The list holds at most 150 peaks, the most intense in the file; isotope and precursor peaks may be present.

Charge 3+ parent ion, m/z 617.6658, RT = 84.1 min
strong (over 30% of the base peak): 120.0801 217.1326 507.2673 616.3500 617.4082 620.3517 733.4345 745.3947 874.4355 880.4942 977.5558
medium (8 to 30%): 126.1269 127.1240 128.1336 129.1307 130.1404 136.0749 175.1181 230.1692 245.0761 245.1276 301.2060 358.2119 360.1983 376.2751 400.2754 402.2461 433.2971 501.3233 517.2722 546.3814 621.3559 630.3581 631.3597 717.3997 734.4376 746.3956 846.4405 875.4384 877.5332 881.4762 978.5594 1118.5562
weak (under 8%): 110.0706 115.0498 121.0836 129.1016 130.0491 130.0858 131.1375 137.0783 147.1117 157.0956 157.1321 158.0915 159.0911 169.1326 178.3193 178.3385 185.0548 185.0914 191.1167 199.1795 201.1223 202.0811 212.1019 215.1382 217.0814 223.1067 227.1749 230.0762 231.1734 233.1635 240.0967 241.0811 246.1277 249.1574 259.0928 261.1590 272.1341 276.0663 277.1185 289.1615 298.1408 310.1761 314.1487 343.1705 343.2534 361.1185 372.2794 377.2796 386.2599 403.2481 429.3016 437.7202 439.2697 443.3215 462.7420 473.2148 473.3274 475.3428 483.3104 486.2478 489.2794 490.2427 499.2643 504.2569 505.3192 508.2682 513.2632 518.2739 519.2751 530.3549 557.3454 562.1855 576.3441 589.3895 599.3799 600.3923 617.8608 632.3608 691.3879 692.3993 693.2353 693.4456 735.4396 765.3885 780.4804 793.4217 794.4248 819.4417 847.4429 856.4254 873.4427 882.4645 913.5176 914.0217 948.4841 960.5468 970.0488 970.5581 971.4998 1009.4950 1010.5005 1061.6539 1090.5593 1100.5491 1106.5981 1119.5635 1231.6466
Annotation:
ion	m/z
y1+ +R	175.1181
y2+ +N	289.1615
y3+ +A	360.1983
y4+ +F	507.2673
y5+ +I	620.3517
y6+ +L	733.4345
y8+ +PF	977.5558
y8++	489.2794
y9+ +E	1106.5981
b1+ +[TMT6plex]-A	301.2060
b2+ +V	400.2754
b3+ +T	501.3233
b5+ +DE	745.3947
b6+ +E	874.4355
b8+ +PF	1118.5562
b9+ +L	1231.6466
y1-NH3+	158.0915
y2-NH3+	272.1341
y3-NH3+	343.1705
y4-NH3+	490.2427
b3-H2O+	483.3104
b6-H2O+	856.4254
b8-H2O+	1100.5491
a2+	372.2794
a3+	473.3274
a5+	717.3997
a6+	846.4405
a8+	1090.5593
internal-LI-CO	199.1795
internal-VT	201.1223
internal-TD	217.0814
internal-PF-CO	217.1326
internal-LI	227.1749
internal-FL-CO	233.1635
internal-EE-H2O	241.0811
internal-DE	245.0761
internal-PF	245.1276
internal-EE	259.0928
internal-FL	261.1590
internal-PFL	358.2119
immonium F	120.0801
cleaved tag	230.1692
tag reporter	126.1269
tag reporter	127.1240
tag reporter	128.1336
tag reporter	129.1307
tag reporter	130.1404
tag reporter	131.1375
immonium F 13C	121.0836
cleaved tag 13C	231.1734
y4+ 13C	508.2682
y5+ 13C	621.3559
y6+ 13C	734.4376
y6+ 13C2	735.4396
b5+ 13C	746.3956
a6+ 13C	847.4429
b6+ 13C	875.4384
y8+ 13C	978.5594
b8+ 13C	1119.5635
What it could be:
- [TMT6plex]-AVTDEEPFLIFANR (98%)
Chemical formula: C82[13C]4H132N19[15N]O25
Precursor error: -1.2 ppm
Bond coverage: 11 of 13
Source protein: Prolow-density lipoprotein receptor-related protein 1 (LRP1, Q07954)
Residues: 3023-3036
Protein's organism: Homo sapiens
Stretches of unproven order: D4-E5, P7-F8

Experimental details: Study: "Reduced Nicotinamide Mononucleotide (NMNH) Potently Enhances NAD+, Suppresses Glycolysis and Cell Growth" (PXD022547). The biological material was derived from Homo sapiens. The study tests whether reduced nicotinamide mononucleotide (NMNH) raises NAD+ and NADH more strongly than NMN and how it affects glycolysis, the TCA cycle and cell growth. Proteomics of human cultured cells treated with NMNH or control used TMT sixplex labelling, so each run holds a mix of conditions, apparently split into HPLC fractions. The sample: material: cultured cells. The enzyme used for digestion was trypsin. Spectra were recorded on Orbitrap Fusion Lumos using HCD fragmentation.